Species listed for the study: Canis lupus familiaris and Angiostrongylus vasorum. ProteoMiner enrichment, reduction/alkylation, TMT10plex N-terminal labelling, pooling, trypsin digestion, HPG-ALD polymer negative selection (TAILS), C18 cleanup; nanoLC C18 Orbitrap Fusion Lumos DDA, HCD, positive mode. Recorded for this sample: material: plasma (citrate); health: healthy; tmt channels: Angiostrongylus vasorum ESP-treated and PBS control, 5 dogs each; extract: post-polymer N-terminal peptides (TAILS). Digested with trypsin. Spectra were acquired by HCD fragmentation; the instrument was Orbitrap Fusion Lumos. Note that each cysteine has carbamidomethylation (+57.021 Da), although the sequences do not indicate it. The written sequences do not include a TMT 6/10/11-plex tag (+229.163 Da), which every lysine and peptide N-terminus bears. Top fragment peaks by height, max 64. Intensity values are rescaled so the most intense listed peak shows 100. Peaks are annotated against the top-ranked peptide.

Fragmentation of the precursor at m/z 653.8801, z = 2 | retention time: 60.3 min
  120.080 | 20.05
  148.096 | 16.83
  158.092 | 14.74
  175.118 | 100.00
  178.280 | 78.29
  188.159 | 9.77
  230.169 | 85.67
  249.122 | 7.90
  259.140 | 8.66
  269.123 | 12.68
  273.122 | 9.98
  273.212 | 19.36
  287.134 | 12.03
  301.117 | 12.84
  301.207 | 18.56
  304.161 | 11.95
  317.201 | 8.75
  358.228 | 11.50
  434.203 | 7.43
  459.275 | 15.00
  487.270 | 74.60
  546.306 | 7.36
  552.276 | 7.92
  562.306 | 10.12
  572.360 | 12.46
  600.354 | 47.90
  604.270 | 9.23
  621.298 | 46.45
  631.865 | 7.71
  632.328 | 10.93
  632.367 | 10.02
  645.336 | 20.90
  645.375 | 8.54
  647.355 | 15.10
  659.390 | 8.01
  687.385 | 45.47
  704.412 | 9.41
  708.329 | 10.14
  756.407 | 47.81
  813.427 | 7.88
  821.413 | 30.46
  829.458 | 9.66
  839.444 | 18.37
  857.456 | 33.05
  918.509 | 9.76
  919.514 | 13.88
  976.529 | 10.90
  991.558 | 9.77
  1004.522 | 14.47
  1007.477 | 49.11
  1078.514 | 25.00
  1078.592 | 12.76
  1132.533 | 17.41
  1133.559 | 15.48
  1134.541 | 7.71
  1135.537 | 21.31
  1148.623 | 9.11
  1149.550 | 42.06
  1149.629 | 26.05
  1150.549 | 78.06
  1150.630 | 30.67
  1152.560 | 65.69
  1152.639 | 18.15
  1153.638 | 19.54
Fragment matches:
y1 +R	175.118
y9	919.514
b1 +S	317.201
b4 +ASA	546.306
b5 +T	647.355
b8 +LTG	918.509
y1-NH3	158.092
y2-NH3	259.140
y10-NH3++	487.270
intact tag	230.169
Proposed peptide: SASATLTGLTR, 0.98
Molecular formula: C52[13C]4H100N15[15N]O19
Error: +0.1 ppm
Bonds covered: 6 of 10
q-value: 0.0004
Cleavage: one end was not made by the enzyme